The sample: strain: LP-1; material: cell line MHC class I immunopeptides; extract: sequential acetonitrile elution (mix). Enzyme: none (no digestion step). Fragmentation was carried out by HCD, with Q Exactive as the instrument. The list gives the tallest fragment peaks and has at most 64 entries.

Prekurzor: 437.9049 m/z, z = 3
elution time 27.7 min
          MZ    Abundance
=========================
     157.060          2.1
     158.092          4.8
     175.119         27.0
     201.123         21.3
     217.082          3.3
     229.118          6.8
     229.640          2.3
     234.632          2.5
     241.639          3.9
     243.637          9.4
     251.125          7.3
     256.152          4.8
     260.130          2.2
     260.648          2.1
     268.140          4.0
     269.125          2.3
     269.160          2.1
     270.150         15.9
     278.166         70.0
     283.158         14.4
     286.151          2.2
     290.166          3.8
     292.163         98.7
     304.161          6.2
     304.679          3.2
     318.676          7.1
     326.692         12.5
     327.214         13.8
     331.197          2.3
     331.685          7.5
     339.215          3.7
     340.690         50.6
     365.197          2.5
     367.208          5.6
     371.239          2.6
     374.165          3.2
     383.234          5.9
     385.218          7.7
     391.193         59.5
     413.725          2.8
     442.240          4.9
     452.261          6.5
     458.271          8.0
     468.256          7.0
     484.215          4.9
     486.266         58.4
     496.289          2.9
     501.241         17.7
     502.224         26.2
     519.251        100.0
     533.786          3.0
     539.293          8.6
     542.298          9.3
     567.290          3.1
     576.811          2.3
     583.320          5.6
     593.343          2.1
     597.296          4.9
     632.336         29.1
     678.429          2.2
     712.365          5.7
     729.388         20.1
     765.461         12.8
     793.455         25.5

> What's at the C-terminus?
It is arginine (R).

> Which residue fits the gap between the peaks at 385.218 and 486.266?
Peak-to-peak difference 101.048; matches threonine (T), residue mass 101.048.

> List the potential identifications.
DIRTPPLQSER, confident, 99%

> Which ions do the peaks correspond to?
y1+: 175.12
y2+: 304.16
y3+: 391.19
y4+: 519.25
y4++: 260.13
y5+: 632.34
y6+: 729.39
y6++: 365.20
y7++: 413.73
y9++: 542.30
b2+: 229.12
b3+: 385.22
b4+: 486.27
b4++: 243.64
b5+: 583.32
b5++: 292.16
b6++: 340.69
b7+: 793.46
y1-NH3+: 158.09
y2-H2O+: 286.15
y3-NH3+: 374.17
y4-H2O+: 501.24
y4-NH3+: 502.22
y4-H2O++: 251.13
y6-NH3+: 712.37
y9-NH3++: 533.79
b3-H2O+: 367.21
b4-H2O+: 468.26
b4-H2O++: 234.63
b5-H2O++: 283.16
b6-H2O++: 331.69
a2+: 201.12
a4+: 458.27
a7+: 765.46
internal SE: 217.08
internal IRT: 371.24
internal RTPP: 452.26

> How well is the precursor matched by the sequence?
theoretical_mz=437.9054; error=-1.1 ppm.

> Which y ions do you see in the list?
y1, y2, y3, y4, y5, y6, y7 and y9.

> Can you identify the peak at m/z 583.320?
Ion b5+ is the peak at m/z 583.320: the first 5 residues (DIRTP), charge 1+.

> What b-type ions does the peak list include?
b2, b3, b4, b5, b6 and b7.